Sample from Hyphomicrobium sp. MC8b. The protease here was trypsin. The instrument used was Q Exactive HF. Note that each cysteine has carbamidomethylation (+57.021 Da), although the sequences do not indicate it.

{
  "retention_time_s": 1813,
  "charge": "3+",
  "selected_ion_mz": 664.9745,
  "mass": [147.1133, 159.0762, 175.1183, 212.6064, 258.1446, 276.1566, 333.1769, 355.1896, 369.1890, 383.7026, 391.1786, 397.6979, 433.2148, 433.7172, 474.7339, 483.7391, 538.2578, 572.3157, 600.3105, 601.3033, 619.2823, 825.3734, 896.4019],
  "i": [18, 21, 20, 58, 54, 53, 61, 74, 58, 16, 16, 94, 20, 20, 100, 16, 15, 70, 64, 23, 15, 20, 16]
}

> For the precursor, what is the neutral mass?
Taking the proton mass 1.00728 off the m/z and then multiplying by 3 gives 1991.902 Da.

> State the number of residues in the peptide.
19 residues.

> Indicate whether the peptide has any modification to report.
No, nothing to report.

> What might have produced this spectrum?
TGRDGIHGATMASAEFDEK
Estimated probability: 0.99

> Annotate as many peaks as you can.
474.73 b10-18(2+) | 397.70 b8(2+) | 572.32 a6 | 600.31 b6 | 369.19 b7(2+) | 258.14 y2-18 | 276.16 y2 | 159.08 b2 | 433.72 b9(2+) 13C | 433.21 b9(2+) | 825.37 y7 | 147.11 y1 | 391.18 y3 | 483.74 b10(2+) | 896.40 y8 | 538.26 y4 | 619.28 b13-18(2+)

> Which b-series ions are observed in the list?
b2, b6, b7, b8, b9 and b10.

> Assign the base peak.
Identity of m/z 474.7339: b10-18(2+) - the first 10 residues (TGRDGIHGAT), charge 2+ after loss of water.